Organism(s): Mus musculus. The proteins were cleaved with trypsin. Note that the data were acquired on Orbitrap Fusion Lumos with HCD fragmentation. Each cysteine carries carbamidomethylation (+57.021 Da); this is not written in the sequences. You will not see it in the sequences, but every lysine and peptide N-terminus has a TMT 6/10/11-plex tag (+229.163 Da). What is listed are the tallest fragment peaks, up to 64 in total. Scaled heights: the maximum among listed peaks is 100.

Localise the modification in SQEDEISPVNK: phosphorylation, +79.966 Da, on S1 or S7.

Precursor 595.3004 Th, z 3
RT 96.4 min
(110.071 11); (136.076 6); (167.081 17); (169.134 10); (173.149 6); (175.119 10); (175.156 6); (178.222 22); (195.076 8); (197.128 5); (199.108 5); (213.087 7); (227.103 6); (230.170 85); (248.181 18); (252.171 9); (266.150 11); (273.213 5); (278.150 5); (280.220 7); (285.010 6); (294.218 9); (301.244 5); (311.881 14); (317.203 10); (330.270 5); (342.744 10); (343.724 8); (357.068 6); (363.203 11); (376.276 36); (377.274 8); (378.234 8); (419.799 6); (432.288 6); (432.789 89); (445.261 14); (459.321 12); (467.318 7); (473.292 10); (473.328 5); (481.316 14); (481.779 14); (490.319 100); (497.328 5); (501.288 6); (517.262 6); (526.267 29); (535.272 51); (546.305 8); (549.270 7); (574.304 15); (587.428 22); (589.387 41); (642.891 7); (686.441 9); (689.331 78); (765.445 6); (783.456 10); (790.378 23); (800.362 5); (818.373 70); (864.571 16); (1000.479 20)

SQEDEIS[Phospho]PVNK, with S7 as the site. Ion(s) b3 at 574.304, b4 at 689.331 and b5 at 818.373: match for S7, no match for S1.

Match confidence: firm
Fragment matches: tag ion 230.170, b1 317.203, y4^2 343.724, y1 376.276, y5-H3PO4^2 378.234, b2 445.261, y2-NH3 473.292, y2 490.319, a3 546.305, b3 574.304, y3 589.387, y4 686.441, b4 689.331, a5 790.378, b5-H2O 800.362, b5 818.373, b7-H3PO4 1000.479